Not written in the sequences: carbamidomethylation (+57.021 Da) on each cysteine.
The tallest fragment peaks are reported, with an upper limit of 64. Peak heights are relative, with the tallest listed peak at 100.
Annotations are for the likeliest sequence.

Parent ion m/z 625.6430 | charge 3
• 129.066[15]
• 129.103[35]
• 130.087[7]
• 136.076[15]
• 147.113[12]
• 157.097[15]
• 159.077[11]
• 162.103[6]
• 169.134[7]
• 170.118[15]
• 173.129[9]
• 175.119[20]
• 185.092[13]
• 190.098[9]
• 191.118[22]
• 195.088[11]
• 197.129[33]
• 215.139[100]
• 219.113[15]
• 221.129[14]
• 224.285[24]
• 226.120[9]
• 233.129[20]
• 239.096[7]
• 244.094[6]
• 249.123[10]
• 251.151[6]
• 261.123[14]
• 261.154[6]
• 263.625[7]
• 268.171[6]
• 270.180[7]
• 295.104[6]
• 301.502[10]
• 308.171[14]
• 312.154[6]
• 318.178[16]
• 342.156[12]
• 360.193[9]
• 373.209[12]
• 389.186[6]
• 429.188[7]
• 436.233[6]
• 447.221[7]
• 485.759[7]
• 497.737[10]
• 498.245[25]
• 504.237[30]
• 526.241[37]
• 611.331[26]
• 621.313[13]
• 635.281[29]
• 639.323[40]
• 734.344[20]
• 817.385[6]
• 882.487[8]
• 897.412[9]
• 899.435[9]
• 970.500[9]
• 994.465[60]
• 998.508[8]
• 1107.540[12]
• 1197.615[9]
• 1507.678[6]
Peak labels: 147.113 y1 +K; 261.154 y2 +N; 318.178 y3 +G; 447.221 y4 +E; 504.237 y5 +G; 635.281 y6 +M; 734.344 y7 +V; 897.412 y8 +Y; 994.465 y9 +P; 497.737 y9^2; 1107.540 y10 +L; 129.103 y1-H2O; 130.087 y1-NH3; 215.139 a2; 244.094 int. GEG; 308.171 int. GHL; 342.156 int. FGH; 360.193 int. PYV; 429.188 int. SFGH; 526.241 int. PSFGH; 639.323 int. PSFGHL; 136.076 imm(Y)
Potential peptides: {"EIPSFGHLPYVMGEGNK": 0.99}
PTMs: none
Elemental formula: C85H127N21O25S
Calculated monoisotopic mass: 1873.9033 Da
Precursor error: +2.1 ppm
Explained intensity: 50%
Bonds covered: 10 of 16
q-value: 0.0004
Source protein: Glutamate--tRNA ligase (gltX, A0ABY6IC94)
Precursor neutral mass: 1873.907 Da
Order not fixed by the main ion series: E1-H7

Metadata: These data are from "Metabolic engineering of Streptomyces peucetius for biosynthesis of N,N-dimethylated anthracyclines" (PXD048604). Sampled organism(s): Streptomyces peucetius subsp. caesius. The proteins had been digested by trypsin. MS/MS on Q Exactive HF, fragmentation by HCD.